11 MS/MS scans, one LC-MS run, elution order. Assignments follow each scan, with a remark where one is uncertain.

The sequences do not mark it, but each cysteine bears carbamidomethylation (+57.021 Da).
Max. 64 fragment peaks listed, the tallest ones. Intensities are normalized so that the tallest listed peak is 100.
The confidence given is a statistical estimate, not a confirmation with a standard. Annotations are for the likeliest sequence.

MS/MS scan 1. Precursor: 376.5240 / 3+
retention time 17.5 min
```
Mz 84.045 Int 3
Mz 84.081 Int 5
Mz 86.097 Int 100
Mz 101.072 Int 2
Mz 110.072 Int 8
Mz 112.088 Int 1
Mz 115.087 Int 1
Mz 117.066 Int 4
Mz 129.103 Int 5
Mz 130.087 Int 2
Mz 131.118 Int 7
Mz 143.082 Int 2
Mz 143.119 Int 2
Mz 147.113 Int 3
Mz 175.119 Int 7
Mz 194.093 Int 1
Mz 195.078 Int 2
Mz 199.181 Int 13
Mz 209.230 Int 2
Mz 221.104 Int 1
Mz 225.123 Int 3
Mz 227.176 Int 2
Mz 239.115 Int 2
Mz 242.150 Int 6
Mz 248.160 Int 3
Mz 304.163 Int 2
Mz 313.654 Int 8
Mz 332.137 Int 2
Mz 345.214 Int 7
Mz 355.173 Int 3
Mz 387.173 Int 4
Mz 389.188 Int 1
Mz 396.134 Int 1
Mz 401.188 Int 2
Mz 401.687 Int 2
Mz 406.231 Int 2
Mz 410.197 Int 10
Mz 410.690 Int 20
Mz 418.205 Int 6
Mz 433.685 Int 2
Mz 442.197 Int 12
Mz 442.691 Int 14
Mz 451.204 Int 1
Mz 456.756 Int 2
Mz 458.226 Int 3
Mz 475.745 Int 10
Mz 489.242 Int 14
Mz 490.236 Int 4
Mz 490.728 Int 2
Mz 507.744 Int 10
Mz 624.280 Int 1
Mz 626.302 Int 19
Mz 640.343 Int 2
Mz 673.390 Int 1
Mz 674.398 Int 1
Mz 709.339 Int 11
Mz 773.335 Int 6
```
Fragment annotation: 175.119: y1 +R, 304.163: y2 +E, 418.205: y3 +N, 489.242: y4 +A, 626.302: y5 +H, 313.654: y5^2+, 773.335: y6 +M(+15.99), 387.173: y6^2+, 451.204: y7^2+ +Q, 507.744: y8^2+ +L, 227.176: b2 +IL, 709.339: y6-64, 355.173: y6-64^2+, 442.197: y7-18^2+, 442.691: y7-17^2+, 475.745: y8-64^2+, 199.181: a2, 242.150: internal LQ, 389.188: internal LQM(+15.99), 84.045: immonium E-18, 86.097: immonium L/I, 101.072: immonium Q, 110.072: immonium H, 112.088: immonium R-17
Sequences that fit: {"ILQM(+15.99)HANER": "near certain"}

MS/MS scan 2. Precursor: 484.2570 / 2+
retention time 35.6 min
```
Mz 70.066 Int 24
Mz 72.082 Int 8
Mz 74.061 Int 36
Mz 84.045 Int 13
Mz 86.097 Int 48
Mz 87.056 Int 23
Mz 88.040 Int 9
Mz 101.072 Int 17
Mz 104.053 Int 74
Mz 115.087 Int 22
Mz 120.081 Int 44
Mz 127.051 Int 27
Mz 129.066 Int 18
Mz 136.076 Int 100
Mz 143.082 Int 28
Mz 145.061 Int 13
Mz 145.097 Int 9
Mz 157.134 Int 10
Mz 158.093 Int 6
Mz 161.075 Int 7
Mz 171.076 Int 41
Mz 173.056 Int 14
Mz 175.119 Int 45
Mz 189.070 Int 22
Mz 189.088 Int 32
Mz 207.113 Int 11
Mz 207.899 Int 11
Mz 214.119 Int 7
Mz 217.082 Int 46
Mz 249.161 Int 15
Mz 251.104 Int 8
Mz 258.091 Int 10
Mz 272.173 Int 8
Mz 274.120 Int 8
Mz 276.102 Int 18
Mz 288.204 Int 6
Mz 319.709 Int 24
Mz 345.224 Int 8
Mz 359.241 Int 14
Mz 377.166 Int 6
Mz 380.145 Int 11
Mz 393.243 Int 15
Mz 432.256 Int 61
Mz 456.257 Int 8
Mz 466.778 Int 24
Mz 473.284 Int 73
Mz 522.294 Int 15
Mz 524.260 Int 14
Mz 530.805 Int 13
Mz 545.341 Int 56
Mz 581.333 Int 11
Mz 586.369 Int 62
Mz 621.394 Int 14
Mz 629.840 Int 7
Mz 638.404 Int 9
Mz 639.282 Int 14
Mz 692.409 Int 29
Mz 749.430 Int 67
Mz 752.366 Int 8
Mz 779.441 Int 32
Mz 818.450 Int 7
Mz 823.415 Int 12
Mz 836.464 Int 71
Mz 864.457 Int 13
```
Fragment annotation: 175.119: y1 +R, 345.224: y3 +VA, 432.256: y4 +S, 545.341: y5 +L, 692.409: y6 +F, 779.441: y7 +S, 836.464: y8 +G, 189.070: b2 +MG, 276.102: b3 +S, 158.093: y1-17, 818.450: y8-18, 258.091: b3-18, 161.075: a2, 72.082: immonium V, 86.097: immonium L/I, 104.053: immonium M, 120.081: immonium F
Sequences that fit: {"MGSFLSVAR": "near certain"}
Likely also present: TDYLNALR/2 at m/z 483.26, with 217.082: b2, 288.204: y2, 359.241: y3, 380.145: b3, 473.284: y4, 586.369: y5, 749.430: y6, 864.457: y7

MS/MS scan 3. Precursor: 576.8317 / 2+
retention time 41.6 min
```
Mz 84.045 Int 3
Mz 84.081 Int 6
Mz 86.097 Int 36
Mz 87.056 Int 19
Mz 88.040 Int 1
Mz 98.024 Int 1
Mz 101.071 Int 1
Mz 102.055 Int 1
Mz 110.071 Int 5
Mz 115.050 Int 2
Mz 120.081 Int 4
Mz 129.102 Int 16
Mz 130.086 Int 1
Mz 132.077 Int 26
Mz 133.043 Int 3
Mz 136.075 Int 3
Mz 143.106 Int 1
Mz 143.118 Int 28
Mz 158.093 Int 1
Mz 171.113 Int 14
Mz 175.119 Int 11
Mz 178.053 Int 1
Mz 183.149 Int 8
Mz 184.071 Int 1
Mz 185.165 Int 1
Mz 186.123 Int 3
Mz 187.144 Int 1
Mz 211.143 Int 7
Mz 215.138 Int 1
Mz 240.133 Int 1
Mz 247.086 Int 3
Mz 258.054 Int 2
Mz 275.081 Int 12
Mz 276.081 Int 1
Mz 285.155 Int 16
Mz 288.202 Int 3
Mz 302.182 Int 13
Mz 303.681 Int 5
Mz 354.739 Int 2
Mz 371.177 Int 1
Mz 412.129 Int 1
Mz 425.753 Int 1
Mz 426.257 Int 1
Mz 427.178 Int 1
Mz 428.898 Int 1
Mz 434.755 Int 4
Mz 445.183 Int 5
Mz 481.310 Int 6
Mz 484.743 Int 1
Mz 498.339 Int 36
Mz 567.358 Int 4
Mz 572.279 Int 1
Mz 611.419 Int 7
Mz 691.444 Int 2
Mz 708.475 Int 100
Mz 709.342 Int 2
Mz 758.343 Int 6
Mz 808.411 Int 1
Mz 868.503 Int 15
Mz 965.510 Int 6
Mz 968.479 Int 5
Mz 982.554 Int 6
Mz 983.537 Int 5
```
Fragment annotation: 175.119: y1 +R, 288.202: y2 +L, 498.339: y4 +PI, 611.419: y5 +L, 708.475: y6 +P, 354.739: y6^2+, 868.503: y7 +C, 434.755: y7^2+, 982.554: y8 +N, 171.113: b2 +GL, 285.155: b3 +N, 445.183: b4 +C, 158.093: y1-17, 481.310: y4-17, 691.444: y6-17, 965.510: y8-17, 427.178: b4-18, 143.118: a2, 183.149: internal PL-28, 211.143: internal PL, 247.086: internal NC-28, 275.081: internal NC, 86.097: immonium L/I, 87.056: immonium N, 133.043: immonium C(cam)
Sequences that fit: {"GLNCPLPILR": "near certain"}

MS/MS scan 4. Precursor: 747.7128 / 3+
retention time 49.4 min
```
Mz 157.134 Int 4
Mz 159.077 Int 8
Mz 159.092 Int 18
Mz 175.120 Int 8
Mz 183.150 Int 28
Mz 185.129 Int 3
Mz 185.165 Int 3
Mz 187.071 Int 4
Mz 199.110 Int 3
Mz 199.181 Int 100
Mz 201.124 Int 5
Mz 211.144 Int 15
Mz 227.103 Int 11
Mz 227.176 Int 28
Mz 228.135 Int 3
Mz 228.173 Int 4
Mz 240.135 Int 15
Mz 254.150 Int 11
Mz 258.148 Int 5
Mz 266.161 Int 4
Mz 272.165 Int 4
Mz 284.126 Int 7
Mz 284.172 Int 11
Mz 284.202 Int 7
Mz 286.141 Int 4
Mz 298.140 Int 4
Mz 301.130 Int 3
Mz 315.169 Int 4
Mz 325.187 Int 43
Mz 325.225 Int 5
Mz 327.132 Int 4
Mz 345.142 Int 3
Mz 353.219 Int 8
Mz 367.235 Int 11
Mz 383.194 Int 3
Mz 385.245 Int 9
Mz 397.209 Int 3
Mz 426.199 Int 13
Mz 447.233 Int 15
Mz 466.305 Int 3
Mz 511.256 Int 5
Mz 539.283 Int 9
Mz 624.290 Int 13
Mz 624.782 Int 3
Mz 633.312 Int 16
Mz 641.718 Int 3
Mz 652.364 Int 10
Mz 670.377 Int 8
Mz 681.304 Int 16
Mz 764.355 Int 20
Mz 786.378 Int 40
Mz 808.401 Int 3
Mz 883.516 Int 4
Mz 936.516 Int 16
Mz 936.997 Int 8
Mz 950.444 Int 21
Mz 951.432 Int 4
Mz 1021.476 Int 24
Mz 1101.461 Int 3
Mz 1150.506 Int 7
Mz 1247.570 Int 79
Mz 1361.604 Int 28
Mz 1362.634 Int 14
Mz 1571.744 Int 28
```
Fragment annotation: 284.172: y2 +HK, 447.233: y3 +Y, 633.312: y4 +W, 764.355: y5 +M, 950.444: y6 +W, 1021.476: y7 +A, 1150.506: y8 +E, 1247.570: y9 +P, 624.290: y9^2+, 1361.604: y10 +N, 681.304: y10^2+, 1571.744: y12 +PI, 786.378: y12^2+, 227.176: b2 +II, 284.202: b3 +G, 385.245: b4 +T, 670.377: b7 +VGE, 266.161: y2-18, 367.235: b4-18, 466.305: b5-18, 652.364: b7-18, 199.181: a2, 159.077: internal GT, 183.150: internal PI-28, 187.071: internal GE, 199.110: internal EP-28, 201.124: internal TV, 211.144: internal PI, 227.103: internal EP, 228.135: internal IN, 240.135: internal GTV-18, 258.148: internal GTV, 284.126: internal GEP, 286.141: internal VGE, 298.140: internal PEA, 301.130: internal YH, 315.169: internal GTVG, 325.187: internal PIN, 383.194: internal VGEP, 397.209: internal GEPI, 159.092: immonium W
Sequences that fit: {"IIGTVGEPINPEAWMWYHK": "near certain"}

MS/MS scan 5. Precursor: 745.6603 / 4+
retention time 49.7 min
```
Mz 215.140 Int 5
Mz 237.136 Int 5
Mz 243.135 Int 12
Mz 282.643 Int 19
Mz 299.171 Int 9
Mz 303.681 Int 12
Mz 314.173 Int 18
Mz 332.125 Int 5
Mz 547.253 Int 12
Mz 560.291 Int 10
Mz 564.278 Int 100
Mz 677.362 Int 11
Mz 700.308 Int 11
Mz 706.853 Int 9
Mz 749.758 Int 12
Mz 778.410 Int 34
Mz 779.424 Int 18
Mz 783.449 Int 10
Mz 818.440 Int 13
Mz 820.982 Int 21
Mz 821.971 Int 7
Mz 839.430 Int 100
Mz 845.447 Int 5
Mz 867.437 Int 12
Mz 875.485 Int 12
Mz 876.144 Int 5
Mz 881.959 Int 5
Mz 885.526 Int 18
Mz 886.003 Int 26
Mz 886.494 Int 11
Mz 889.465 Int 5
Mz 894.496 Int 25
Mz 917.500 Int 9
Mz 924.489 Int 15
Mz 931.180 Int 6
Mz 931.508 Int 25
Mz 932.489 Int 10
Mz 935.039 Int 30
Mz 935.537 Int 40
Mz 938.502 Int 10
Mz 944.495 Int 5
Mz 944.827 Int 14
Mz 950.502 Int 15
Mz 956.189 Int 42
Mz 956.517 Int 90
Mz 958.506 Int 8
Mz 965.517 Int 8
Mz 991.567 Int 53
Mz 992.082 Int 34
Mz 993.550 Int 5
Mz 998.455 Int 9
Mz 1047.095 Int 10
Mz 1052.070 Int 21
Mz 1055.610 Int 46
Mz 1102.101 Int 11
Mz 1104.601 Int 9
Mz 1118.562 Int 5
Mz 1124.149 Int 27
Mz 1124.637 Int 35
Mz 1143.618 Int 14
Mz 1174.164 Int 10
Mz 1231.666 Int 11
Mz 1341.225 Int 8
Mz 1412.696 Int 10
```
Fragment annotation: 564.278: y4, 282.643: y4^2+, 677.362: y5 +I, 778.410: y6 +T, 1104.601: y10, 820.982: y15^2+, 935.039: y17^2+ +VE, 991.567: y18^2+ +L, 1055.610: y19^2+ +Q, 1124.149: y20^2+ +H, 749.758: y20^3+, 875.485: y23^3+ +YDV, 1341.225: y24^2+ +G, 894.496: y24^3+, 956.189: y26^3+ +GQ, 299.171: b3 +IGQ, 998.455: b9, 881.959: b16^2+, 938.502: b17^2+ +I, 1052.070: b20^2+ +IGG, 547.253: y4-17, 783.449: y14-18^2+, 1047.095: y19-17^2+, 1143.618: b22-17^2+, 215.140: internal TI, 237.136: internal VH, 935.537: y17^2+ 13C, 956.517: y26^3+ 13C
Sequences that fit: {"IGQGYDVHQLVEGRPLIIGGVTIPYER": "near certain"}

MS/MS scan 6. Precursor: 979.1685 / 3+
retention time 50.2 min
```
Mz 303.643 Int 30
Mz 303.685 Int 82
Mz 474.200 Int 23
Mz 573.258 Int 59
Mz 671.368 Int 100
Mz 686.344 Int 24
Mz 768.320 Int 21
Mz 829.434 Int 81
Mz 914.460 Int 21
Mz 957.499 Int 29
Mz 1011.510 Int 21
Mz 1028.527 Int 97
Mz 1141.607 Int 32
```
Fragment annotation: 671.368: y6, 829.434: y8 +GT, 957.499: y9 +Q, 1028.527: y10 +A, 1141.607: y11 +I, 1011.510: y22^2+, 474.200: b4, 573.258: b5 +V, 686.344: b6 +I, 914.460: b8 +DL
Sequences that fit: {"TADWVIDLGPEGGAGGGQIIAQGTPEQVAK": "very likely"}

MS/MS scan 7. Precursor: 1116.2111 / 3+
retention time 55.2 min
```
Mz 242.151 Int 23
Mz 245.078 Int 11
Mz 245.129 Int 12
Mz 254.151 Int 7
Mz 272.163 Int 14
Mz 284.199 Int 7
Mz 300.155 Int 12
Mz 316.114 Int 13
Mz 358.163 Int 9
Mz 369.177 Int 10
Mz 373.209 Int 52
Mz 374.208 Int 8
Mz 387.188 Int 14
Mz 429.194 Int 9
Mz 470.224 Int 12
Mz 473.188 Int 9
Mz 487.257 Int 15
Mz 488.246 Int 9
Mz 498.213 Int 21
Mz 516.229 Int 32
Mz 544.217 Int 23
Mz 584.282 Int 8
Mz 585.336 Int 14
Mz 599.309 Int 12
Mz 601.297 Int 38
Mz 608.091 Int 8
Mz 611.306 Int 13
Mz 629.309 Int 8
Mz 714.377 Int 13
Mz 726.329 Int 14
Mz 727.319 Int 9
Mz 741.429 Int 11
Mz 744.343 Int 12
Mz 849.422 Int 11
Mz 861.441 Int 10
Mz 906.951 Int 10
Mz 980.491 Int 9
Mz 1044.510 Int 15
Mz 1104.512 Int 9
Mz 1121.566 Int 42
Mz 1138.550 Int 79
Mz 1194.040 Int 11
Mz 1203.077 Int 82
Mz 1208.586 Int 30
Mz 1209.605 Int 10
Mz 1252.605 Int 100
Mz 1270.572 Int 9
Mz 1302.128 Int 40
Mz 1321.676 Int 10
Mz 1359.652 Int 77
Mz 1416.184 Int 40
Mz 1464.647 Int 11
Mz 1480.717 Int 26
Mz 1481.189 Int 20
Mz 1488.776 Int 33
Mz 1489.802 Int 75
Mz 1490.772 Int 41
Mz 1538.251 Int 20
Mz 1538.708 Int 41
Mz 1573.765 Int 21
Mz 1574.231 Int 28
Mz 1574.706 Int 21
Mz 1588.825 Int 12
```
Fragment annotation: 373.209: y3 +PEK, 487.257: y4 +N, 601.297: y5 +N, 714.377: y6 +I, 861.441: y7 +F, 1121.566: y9 +PY, 1208.586: y10 +S, 1321.676: y11 +L, 849.422: y14^2+ +RGY, 906.951: y15^2+ +D, 980.491: y16^2+ +F, 1044.510: y17^2+ +Q, 1138.550: y19^2+ +GM, 1203.077: y20^2+ +E, 1252.605: y21^2+ +V, 1302.128: y22^2+ +V, 1359.652: y23^2+ +D, 1416.184: y24^2+ +L, 1480.717: y25^2+ +E, 1538.251: y26^2+ +D, 1573.765: y27^2+ +A, 272.163: b3 +SLA, 387.188: b4 +D, 516.229: b5 +E, 629.309: b6 +L, 744.343: b7 +D, 470.224: y4-17, 1194.040: y20-18^2+, 254.151: b3-18, 369.177: b4-18, 498.213: b5-18, 611.306: b6-18, 726.329: b7-18, 1104.512: b20-18^2+, 245.078: internal DE, 300.155: internal LAD, 316.114: internal ADE, 358.163: internal DEL, 473.188: internal DELD
Sequences that fit: {"SLADELDVVEGMQFDRGYLSPYFINNPEK": "near certain"}

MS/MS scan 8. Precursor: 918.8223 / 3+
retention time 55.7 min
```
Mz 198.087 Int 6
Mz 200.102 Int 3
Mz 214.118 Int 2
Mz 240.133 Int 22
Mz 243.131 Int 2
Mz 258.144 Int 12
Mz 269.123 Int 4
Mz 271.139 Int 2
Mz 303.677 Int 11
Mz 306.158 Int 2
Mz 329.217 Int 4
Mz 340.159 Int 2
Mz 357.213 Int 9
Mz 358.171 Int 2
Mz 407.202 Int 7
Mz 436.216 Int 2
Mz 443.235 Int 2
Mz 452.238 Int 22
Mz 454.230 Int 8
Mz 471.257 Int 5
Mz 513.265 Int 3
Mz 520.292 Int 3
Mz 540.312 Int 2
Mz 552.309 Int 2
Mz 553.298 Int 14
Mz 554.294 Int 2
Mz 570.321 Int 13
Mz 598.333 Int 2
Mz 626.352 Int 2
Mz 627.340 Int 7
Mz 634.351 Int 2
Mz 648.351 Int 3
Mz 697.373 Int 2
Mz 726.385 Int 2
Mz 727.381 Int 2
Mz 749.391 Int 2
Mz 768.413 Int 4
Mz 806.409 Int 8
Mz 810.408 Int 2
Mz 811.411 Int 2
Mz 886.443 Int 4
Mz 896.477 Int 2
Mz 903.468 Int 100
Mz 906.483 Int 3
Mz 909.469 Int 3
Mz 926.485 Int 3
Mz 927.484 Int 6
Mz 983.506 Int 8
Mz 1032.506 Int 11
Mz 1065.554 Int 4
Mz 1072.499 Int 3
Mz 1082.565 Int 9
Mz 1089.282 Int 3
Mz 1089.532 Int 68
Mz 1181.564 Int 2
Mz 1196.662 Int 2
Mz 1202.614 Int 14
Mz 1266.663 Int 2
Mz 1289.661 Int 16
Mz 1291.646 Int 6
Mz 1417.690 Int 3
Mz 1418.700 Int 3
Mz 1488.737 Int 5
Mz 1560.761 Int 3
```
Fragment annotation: 306.158: y2 +MR, 407.202: y3 +T, 520.292: y4 +L, 648.351: y5 +Q, 749.391: y6 +T, 806.409: y7 +G, 903.468: y8 +P, 452.238: y8^2+, 1032.506: y9 +E, 1089.532: y10 +G, 1202.614: y11 +I, 1289.661: y12 +S, 1417.690: y13 +Q, 1488.737: y14 +A, 258.144: b3 +GSL, 357.213: b4 +V, 471.257: b5 +N, 570.321: b6 +V, 627.340: b7 +G, 926.485: b10 +EAV, 983.506: b11 +G, 1082.565: b12 +V, 886.443: y8-17, 443.235: y8-18^2+, 1072.499: y10-17, 906.483: y18-17^2+, 240.133: b3-18, 454.230: b5-17, 552.309: b6-18, 553.298: b6-17, 810.408: b9-17, 909.469: b10-17, 1065.554: b12-17, 329.217: a4, 200.102: internal AQ, 214.118: internal VN, 271.139: internal NVG, 358.171: internal AAQS, 811.411: b9-17 13C, 1418.700: y13 13C
Sequences that fit: {"GSLVNVGEAVGVIAAQSIGEPGTQLTMR": "near certain"}

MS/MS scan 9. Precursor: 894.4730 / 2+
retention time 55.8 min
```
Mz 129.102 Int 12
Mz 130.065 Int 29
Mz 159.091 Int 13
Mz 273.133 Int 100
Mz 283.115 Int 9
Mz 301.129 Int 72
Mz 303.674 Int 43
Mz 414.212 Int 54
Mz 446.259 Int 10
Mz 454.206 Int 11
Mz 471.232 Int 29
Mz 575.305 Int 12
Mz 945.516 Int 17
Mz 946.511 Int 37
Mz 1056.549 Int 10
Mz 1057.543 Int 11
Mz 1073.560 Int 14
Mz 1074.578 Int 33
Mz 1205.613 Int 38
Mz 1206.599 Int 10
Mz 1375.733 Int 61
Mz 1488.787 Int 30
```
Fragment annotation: 446.259: y4, 575.305: y5 +E, 945.516: y9, 301.129: b2 +NW, 414.212: b3 +L, 471.232: b4 +G, 129.102: y1-18, 1056.549: y10-17, 283.115: b2-18, 454.206: b4-17, 273.133: a2, 159.091: immonium W, 1057.543: y10-17 13C
Sequences that fit: {"NWLGLMQGTLVEEVAK": "very likely"}

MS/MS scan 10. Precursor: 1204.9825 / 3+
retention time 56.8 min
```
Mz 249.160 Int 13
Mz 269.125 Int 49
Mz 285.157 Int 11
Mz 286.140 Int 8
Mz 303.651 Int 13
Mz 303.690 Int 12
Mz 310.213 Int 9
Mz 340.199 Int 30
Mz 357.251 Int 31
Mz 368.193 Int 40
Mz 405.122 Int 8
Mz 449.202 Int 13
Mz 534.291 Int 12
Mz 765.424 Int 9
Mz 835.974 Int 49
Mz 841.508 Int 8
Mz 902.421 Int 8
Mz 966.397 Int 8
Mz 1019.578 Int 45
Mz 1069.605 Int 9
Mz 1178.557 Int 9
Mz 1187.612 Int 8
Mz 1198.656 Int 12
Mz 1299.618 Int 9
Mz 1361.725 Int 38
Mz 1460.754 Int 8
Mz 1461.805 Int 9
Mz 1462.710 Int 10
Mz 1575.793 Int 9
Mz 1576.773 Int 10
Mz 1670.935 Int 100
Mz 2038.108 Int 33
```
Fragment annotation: 357.251: y3 +PIK, 841.508: y7, 1069.605: y9 +LD, 1198.656: y10 +E, 1361.725: y11 +Y, 1670.935: y14 +PLV, 835.974: y14^2+, 2038.108: y18, 1019.578: y18^2+, 449.202: b4, 966.397: b9, 1178.557: b11 +IV, 1462.710: b14 +GLN, 1575.793: b15 +I, 249.160: a2, 269.125: internal PNG, 285.157: internal GLN, 286.140: internal LDG, 310.213: internal VPL, 368.193: internal PNGV, 405.122: internal SDSD
Sequences that fit: {"YLDGISDSDIVGLNIPNGVPLVYELDENLKPIK": "toss-up", "YLDGISDSDIVGLNIPNGVPLVYELDENLKPLK": "toss-up"}
The I/L forms fit the peaks equally well.

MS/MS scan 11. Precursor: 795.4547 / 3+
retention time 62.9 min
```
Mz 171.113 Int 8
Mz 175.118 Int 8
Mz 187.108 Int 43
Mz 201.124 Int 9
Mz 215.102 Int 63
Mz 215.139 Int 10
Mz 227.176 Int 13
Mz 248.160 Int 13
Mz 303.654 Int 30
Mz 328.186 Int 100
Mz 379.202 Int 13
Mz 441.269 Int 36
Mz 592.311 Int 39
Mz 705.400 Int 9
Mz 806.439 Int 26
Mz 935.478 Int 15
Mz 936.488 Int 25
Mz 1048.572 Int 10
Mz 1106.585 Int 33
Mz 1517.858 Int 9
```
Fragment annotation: 248.160: y2 +TK, 379.202: y3 +M, 592.311: y6 +GGV, 705.400: y7 +L, 806.439: y8 +T, 935.478: y9 +E, 1048.572: y10 +I, 215.102: b2 +DV, 328.186: b3 +L, 441.269: b4 +L, 187.108: a2, 171.113: internal LG, 201.124: internal VT, 215.139: internal TL, 227.176: internal LL
Sequences that fit: {"DVLLLDVTPLSLGIETLGGVMTK": "very likely"}

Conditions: Sample organism: Burkholderia sp. H5.7(2011). The sample: strain: SRS-46; genome: SAMN08567954; material: cells; treatment: untreated (no uranium); dose: 0 µM uranium; time: 1 day; medium: 4 M medium with 0.04% yeast extract. Protein cleavage by trypsin. Acquired on Q Exactive.